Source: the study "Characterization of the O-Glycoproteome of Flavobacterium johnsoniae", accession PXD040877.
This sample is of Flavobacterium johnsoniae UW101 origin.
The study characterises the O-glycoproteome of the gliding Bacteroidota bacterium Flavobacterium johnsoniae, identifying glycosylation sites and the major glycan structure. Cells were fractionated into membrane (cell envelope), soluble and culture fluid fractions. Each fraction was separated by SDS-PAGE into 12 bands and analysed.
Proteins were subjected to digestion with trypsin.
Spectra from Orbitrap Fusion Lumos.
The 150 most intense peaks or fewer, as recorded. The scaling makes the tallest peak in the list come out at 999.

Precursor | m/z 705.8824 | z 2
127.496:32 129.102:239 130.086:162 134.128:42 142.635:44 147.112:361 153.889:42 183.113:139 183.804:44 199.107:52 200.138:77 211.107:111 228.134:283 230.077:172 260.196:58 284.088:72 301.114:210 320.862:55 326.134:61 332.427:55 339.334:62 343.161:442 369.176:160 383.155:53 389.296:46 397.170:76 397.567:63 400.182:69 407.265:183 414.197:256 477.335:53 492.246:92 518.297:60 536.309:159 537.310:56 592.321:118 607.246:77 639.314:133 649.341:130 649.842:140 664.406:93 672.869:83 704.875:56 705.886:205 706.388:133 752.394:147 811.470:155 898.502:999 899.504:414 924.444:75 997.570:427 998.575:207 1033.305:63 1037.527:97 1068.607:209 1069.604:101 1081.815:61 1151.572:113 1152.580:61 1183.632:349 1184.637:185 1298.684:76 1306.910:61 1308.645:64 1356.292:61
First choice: LNDAVSFKEFIK
Chance of being right: 99%
Other contenders: none in contention
Modified residues: none | Molecular formula: C66H103N15O19 | Calculated mass: 1409.7555 Da | Mass error: -3.7 ppm | Bonds covered: 11 of 11 | From protein: Ribosomal RNA small subunit methyltransferase E (Fjoh_4594, A5FB28) | Protein positions: 142-153 | Measured neutral mass: 1409.750 Da
Annotation: y7 = 898.502, b3 = 343.161, y8 = 997.570, y7 M+1 = 899.504, y1 = 147.112, y10 = 1183.632, b2 = 228.134, b4 = 414.197, y1-H2O = 129.102, internal NDA = 301.114, y9 = 1068.607, y8 M+1 = 998.575, prec(2+) = 705.886, y10 M+1 = 1184.637, y3 = 407.265, internal ND = 230.077, y1-NH3 = 130.086, y4 = 536.309, y6 = 811.470, y11(2+) M+1 = 649.842, prec(2+) M+1 = 706.388, y11(2+) = 649.341, y10(2+) = 592.321, b10 = 1151.572, b2-NH3 = 211.107, y9 M+1 = 1069.604, y5 = 664.406, internal SFKE = 492.246, a2 = 200.138, b4-NH3 = 397.170, internal NDAV = 400.182, b10 M+1 = 1152.580, b3-NH3 = 326.134, y4-H2O = 518.297, y2 = 260.196, y4 M+1 = 537.310